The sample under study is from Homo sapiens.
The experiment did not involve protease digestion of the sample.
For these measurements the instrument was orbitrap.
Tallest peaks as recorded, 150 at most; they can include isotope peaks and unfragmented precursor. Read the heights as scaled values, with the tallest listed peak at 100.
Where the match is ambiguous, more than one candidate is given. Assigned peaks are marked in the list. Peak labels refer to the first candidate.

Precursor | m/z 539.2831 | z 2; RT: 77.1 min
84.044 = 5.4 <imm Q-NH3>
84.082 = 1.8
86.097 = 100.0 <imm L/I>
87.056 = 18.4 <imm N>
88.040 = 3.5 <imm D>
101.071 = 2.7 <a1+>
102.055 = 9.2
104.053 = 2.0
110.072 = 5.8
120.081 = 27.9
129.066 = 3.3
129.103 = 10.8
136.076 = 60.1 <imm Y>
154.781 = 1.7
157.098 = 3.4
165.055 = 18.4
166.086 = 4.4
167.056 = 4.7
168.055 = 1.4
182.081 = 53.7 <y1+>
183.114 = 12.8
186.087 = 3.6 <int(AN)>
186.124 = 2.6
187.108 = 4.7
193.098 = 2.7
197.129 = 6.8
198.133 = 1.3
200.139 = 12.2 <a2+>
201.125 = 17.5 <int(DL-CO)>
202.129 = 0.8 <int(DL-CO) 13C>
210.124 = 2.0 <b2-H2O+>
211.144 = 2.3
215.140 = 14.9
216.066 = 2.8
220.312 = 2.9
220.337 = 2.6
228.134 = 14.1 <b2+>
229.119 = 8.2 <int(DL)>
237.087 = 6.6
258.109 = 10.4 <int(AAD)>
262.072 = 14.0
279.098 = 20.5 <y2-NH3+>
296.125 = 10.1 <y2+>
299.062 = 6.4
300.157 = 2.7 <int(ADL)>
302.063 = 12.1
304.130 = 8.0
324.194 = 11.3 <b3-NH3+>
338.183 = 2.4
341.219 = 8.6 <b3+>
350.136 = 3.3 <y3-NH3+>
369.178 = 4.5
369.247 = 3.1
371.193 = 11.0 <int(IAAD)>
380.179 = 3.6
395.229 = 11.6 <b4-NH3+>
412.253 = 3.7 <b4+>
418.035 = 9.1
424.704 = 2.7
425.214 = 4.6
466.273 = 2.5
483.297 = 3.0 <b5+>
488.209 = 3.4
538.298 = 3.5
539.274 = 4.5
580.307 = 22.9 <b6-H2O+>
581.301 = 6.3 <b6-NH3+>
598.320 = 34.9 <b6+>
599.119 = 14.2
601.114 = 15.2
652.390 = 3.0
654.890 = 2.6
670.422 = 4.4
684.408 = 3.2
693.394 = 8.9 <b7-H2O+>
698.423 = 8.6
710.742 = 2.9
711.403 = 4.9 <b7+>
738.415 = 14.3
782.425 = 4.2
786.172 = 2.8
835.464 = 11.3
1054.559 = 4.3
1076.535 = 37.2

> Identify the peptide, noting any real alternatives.
QVIAADLANY
Certainty: 0.99

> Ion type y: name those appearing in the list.
y1 and y2.

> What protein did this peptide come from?
Sec1 family domain-containing protein 2 (SCFD2, Q8WU76), residues 244 to 253.

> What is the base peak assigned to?
Ion: imm L/I. m/z: 86.097. Corresponds to the immonium ion of leucine or isoleucine.

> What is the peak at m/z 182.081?
m/z 182.081 represents y1+, namely the last residue (Y), charge 1+.